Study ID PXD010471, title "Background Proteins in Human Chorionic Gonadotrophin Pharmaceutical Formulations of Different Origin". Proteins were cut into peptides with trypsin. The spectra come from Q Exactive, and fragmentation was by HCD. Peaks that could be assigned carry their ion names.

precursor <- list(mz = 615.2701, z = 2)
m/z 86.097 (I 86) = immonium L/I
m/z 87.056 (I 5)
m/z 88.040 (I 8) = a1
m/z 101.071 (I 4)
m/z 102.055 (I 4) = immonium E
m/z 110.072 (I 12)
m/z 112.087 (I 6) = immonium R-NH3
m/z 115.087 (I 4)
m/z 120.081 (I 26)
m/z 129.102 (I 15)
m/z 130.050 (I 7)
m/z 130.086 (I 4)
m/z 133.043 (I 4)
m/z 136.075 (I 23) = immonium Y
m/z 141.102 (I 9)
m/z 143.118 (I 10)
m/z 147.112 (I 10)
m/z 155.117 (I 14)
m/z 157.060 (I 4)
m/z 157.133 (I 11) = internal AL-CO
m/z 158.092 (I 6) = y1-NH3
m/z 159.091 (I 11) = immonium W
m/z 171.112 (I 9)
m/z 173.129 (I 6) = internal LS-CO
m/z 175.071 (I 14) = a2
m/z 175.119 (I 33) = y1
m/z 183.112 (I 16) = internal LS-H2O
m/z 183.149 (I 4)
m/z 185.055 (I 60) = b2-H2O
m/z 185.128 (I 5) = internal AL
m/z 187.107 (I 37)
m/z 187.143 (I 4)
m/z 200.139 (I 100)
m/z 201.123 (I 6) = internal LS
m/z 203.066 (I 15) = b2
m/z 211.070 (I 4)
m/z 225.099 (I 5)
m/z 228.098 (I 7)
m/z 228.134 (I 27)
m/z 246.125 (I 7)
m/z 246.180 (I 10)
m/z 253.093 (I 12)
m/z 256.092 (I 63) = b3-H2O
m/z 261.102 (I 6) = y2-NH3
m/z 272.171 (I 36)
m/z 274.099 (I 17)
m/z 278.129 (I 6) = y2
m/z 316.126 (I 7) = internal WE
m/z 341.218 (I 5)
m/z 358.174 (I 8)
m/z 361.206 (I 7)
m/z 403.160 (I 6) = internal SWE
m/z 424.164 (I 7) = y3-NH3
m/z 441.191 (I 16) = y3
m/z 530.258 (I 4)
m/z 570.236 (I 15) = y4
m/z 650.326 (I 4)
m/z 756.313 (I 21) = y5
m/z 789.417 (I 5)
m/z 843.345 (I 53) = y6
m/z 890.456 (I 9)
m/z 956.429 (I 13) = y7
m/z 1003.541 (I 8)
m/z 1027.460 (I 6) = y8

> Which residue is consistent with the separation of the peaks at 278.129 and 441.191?
Observed 163.062, residue mass 163.063, matched to tyrosine (Y).

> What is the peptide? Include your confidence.
DSALSWEYCR
Certainty: very strong, 99%
Close rivals: none

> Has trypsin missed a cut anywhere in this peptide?
No site was missed.

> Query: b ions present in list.
b2.

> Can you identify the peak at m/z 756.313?
Ion y5 is the peak at m/z 756.313: the last 5 residues (WEYCR), charge 1+.